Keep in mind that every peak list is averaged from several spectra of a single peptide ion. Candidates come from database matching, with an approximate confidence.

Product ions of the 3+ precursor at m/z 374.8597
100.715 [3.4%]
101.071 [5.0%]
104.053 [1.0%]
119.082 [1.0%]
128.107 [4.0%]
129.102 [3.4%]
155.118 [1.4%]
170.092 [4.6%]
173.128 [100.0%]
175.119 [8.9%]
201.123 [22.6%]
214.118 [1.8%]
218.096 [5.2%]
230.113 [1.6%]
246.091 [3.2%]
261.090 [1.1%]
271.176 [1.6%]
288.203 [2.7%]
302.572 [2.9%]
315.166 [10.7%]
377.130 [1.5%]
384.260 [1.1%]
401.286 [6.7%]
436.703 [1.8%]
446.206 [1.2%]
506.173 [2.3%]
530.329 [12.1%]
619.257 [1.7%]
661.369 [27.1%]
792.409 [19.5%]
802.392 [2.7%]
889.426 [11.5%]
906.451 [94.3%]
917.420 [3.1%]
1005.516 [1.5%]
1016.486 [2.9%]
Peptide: TVNM(ox)MELIR
Chance of being right: 80%
Other possibilities: TVNMM(ox)ELIR (confidence 15%)
Protein match: ATP synthase subunit beta (atpD, P0ABB4)
Protein positions: 157-165
Protein's organism: Escherichia coli
Explained peaks (best match):
* 104.053 = imm(M)
* 173.128 = a2
* 175.119 = y1
* 201.123 = b2
* 214.118 = int(VN)
* 261.090 = int(ME)
* 271.176 = y2-NH3
* 288.203 = y2
* 315.166 = b3
* 384.260 = y3-NH3
* 401.286 = y3
* 530.329 = y4
* 661.369 = y5

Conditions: The sample material stems from Escherichia coli. Precursors were fragmented using HCD.